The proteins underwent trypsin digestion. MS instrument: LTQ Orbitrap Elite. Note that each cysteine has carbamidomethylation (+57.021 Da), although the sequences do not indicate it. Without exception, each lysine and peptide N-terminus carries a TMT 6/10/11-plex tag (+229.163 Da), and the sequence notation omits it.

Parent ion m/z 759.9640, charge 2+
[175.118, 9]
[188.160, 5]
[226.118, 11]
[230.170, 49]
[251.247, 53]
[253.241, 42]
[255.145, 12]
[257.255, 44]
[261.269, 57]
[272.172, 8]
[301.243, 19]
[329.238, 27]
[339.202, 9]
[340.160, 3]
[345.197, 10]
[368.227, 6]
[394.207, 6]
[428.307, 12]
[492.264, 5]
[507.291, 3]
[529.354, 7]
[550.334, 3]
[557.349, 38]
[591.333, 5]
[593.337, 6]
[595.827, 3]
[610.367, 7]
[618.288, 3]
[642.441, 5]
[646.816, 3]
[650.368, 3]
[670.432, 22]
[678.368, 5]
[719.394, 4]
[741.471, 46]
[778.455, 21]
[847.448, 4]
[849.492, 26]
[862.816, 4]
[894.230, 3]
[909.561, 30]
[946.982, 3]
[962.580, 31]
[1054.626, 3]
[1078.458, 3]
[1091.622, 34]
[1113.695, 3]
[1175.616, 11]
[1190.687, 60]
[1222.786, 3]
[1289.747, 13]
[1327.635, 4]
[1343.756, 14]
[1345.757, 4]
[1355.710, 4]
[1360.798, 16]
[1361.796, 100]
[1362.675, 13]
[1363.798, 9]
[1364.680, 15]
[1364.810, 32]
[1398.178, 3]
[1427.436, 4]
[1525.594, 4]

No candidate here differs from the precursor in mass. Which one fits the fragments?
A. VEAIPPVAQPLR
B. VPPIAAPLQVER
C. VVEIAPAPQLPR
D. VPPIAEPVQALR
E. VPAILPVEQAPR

Choice C, VVEIAPAPQLPR. Ion matches (b and y): 3 for A, 3 for B, 14 for C, 3 for D and 4 for E.

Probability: 0.99
Fragment matches: y1 +R = 175.12; y2 +P = 272.17; y5 +PQL = 610.37; y7 +PA = 778.46; y8 +A = 849.49; y9 +I = 962.58; y10 +E = 1091.62; y11 +V = 1190.69; b1 +V = 329.24; b2 +V = 428.31; b3 +E = 557.35; b4 +I = 670.43; b5 +A = 741.47; b7 +PA = 909.56; y2-NH3 = 255.15; y3-NH3 = 368.23; y5-NH3 = 593.34; a1 = 301.24; a3 = 529.35; a4 = 642.44; int PQ = 226.12; int PQL = 339.20; int PAPQ = 394.21; int PAPQL = 507.29; intact tag = 230.17